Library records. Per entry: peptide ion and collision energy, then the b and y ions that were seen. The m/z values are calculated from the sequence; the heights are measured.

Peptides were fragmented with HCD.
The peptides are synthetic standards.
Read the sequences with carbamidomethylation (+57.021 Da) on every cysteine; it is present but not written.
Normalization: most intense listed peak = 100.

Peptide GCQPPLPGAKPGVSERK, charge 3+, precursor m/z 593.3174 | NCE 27
#1 218.059	13.0 <b2>
#2 346.118	6.0 <b3>
#3 386.719	2.0 <y7^2>
#4 563.322	17.0 <y11^2>
#5 668.391	11.0 <y13^2>
#6 716.917	100.0 <y14^2>
#7 772.431	20.0 <y7>
#8 780.946	5.0 <y15^2>
#9 1125.637	3.0 <y11>

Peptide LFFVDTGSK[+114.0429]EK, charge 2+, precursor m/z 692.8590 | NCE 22
#1 147.113	4.0 <y1>
#2 261.160	66.0 <b2>
#3 276.155	5.0 <y2>
#4 408.228	52.0 <b3>
#5 489.249	2.0 <y8^2>
#6 507.297	17.0 <b4>
#7 518.293	4.0 <y3>
#8 562.783	86.0 <y9^2>
#9 605.325	10.0 <y4>
#10 622.324	14.0 <b5>
#11 636.317	29.0 <y10^2>
#12 662.347	30.0 <y5>
#13 723.371	8.0 <b6>
#14 763.394	35.0 <y6>
#15 780.393	2.0 <b7>
#16 867.425	2.0 <b8>
#17 878.421	100.0 <y7>
#18 977.490	60.0 <y8>
#19 1109.563	3.0 <b9>
#20 1124.558	78.0 <y9>
#21 1238.605	4.0 <b10>
#22 1271.627	4.0 <y10>

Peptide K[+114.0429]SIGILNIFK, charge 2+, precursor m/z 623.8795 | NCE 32
#1 147.113	21.0 <y1>
#2 294.181	49.0 <y2>
#3 330.177	22.0 <b2>
#4 407.265	13.0 <y3>
#5 420.751	2.0 <b7^2>
#6 443.261	38.0 <b3>
#7 477.293	2.0 <b8^2>
#8 500.283	5.0 <b4>
#9 521.308	21.0 <y4>
#10 613.367	19.0 <b5>
#11 634.392	38.0 <y5>
#12 726.451	15.0 <b6>
#13 747.476	15.0 <y6>
#14 804.498	100.0 <y7>
#15 840.494	22.0 <b7>
#16 917.582	95.0 <y8>
#17 953.578	19.0 <b8>
#18 1004.614	65.0 <y9>
#19 1100.646	4.0 <b9>

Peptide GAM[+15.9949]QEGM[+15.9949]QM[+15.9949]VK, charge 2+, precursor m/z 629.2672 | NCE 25
#1 147.113	35.0 <y1>
#2 246.181	16.0 <y2>
#3 276.101	36.0 <b3>
#4 393.217	12.0 <y3>
#5 404.160	11.0 <b4>
#6 521.275	15.0 <y4>
#7 533.202	22.0 <b5>
#8 565.238	100.0 <y9^2>
#9 725.332	66.0 <y6>
#10 854.375	43.0 <y7>
#11 982.433	23.0 <y8>
#12 1111.422	14.0 <b10>

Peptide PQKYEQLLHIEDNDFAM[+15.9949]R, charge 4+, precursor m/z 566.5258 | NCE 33
#1 175.119	13.0 <y1>
#2 197.099	4.0 <y3^2>
#3 226.119	30.0 <b2>
#4 270.634	10.0 <y4^2>
#5 322.154	26.0 <y2>
#6 323.663	2.0 <b5^2>
#7 328.147	1.0 <y5^2>
#8 354.214	8.0 <b3>
#9 379.873	11.0 <b9^3>
#10 387.693	2.0 <b6^2>
#11 393.191	100.0 <y3>
#12 417.568	2.0 <b10^3>
#13 444.235	7.0 <b7^2>
#14 460.582	9.0 <b11^3>
#15 498.924	17.0 <b12^3>
#16 500.777	5.0 <b8^2>
#17 517.277	7.0 <b4>
#18 536.939	8.0 <b13^3>
#19 540.260	43.0 <y4>
#20 569.306	60.0 <b9^2>
#21 575.281	10.0 <b14^3>
#22 625.848	11.0 <b10^2>
#23 632.275	3.0 <y10^2>
#24 646.320	5.0 <b5>
#25 655.287	12.0 <y5>
#26 688.817	1.0 <y11^2>
#27 690.370	12.0 <b11^2>
#28 745.359	2.0 <y12^2>
#29 747.883	21.0 <b12^2>
#30 769.330	4.0 <y6>
#31 774.378	5.0 <b6>
#32 804.904	16.0 <b13^2>
#33 862.418	29.0 <b14^2>
#34 884.357	7.0 <y7>
#35 887.462	6.0 <b7>
#36 955.441	1.0 <y15^2>
#37 1000.546	13.0 <b8>
#38 1013.399	5.0 <y8>
#39 1126.483	2.0 <y9>
#40 1137.605	3.0 <b9>
#41 1250.689	1.0 <b10>

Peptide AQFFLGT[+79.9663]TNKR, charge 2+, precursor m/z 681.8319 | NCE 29
#1 175.119	11.0 <y1>
#2 200.103	100.0 <b2>
#3 303.214	4.0 <y2>
#4 347.171	59.0 <b3>
#5 417.257	6.0 <y3>
#6 435.216	5.0 <y7^2>
#7 494.240	15.0 <b4>
#8 508.750	14.0 <y8^2>
#9 518.305	18.0 <y4>
#10 582.284	38.0 <y9^2>
#11 607.324	6.0 <b5>
#12 646.313	3.0 <y10^2>
#13 699.319	3.0 <y5>
#14 756.340	31.0 <y6>
#15 869.424	35.0 <y7>
#16 1016.492	25.0 <y8>
#17 1163.561	28.0 <y9>

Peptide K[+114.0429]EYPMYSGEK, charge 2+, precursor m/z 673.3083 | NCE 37
#1 147.113	24.0 <y1>
#2 276.155	5.0 <y2>
#3 333.177	24.0 <y3>
#4 372.188	15.0 <b2>
#5 420.209	53.0 <y4>
#6 535.251	32.0 <b3>
#7 583.272	42.0 <y5>
#8 714.313	15.0 <y6>
#9 811.365	100.0 <y7>
#10 974.429	60.0 <y8>

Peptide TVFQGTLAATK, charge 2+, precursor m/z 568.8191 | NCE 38
#1 147.113	18.0 <y1>
#2 201.123	76.0 <b2>
#3 248.160	40.0 <y2>
#4 319.198	41.0 <y3>
#5 348.192	3.0 <b3>
#6 390.235	45.0 <y4>
#7 503.319	20.0 <y5>
#8 604.366	13.0 <y6>
#9 661.388	100.0 <y7>
#10 789.446	20.0 <y8>
#11 936.515	45.0 <y9>

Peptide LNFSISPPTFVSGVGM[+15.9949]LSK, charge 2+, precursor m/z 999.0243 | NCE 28
#1 147.113	2.0 <y1>
#2 228.134	24.0 <b2>
#3 375.203	14.0 <b3>
#4 462.235	19.0 <b4>
#5 551.286	9.0 <y5>
#6 575.319	8.0 <b5>
#7 619.826	2.0 <y12^2>
#8 662.351	17.0 <b6>
#9 668.352	58.0 <y13^2>
#10 707.376	3.0 <y7>
#11 711.869	8.0 <y14^2>
#12 794.408	16.0 <y8>
#13 885.461	2.0 <y17^2>
#14 893.476	8.0 <y9>
#15 942.482	2.0 <y18^2>
#16 957.504	2.0 <b9>
#17 1040.544	6.0 <y10>
#18 1238.645	14.0 <y12>
#19 1335.698	100.0 <y13>
#20 1422.730	48.0 <y14>
#21 1535.814	5.0 <y15>